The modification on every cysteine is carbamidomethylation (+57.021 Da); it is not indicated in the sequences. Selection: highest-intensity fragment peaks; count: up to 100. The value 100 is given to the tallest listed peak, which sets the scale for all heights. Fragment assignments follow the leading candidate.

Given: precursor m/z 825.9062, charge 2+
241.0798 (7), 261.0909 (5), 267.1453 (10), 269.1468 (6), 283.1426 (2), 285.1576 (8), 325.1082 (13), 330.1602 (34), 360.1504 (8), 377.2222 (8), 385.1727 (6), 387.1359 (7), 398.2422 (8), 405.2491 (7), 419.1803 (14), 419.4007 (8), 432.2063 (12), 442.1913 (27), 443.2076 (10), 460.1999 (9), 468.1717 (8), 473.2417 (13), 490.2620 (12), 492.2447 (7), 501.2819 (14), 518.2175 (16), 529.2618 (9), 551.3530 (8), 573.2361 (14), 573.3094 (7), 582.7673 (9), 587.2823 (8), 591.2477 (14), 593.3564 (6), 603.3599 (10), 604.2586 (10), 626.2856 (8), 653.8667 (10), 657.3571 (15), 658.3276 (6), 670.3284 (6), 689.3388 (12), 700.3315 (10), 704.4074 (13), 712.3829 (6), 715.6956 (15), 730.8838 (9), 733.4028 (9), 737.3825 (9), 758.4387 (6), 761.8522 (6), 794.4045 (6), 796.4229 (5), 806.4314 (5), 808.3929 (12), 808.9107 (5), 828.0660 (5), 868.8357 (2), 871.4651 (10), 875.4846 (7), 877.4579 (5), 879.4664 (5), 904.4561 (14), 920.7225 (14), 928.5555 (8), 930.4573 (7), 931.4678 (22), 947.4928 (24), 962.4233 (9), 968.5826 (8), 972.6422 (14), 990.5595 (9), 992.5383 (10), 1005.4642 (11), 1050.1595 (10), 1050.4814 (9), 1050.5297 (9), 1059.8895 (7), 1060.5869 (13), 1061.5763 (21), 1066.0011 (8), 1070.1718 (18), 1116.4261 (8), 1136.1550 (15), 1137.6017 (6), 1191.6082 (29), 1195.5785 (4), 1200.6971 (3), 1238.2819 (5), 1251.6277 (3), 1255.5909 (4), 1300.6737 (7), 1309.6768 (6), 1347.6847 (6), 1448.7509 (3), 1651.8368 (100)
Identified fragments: 377.2222 y3 | 492.2447 y4 | 704.4074 y6 | 947.4928 y8 | 1060.5869 y9 | 1191.6082 y10 | 460.1999 b5 | 591.2477 b6 | 930.4573 y8-NH3 | 442.1913 b5-H2O | 573.2361 b6-H2O
Peptide: GSSVEMLQDVIDVMK [90%]
Formula: C69H119N17O25S2
Theoretical neutral mass: 1649.8004 Da
Cleavages seen: 6 of 14
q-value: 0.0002
Source protein: E3 ubiquitin-protein ligase TRIM22 (TRIM22, Q8IYM9)
Position in protein: 243-257
Observed mass: 1649.798 Da

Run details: The material is from Homo sapiens. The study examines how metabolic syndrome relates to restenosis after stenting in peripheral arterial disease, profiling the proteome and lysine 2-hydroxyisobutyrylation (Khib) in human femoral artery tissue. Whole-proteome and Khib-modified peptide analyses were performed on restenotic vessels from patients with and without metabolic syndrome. Enzyme: trypsin. Acquisition was done on timsTOF Pro. The peak lists were processed by MaxQuant, which moves fragments of known charge to their 1+ m/z.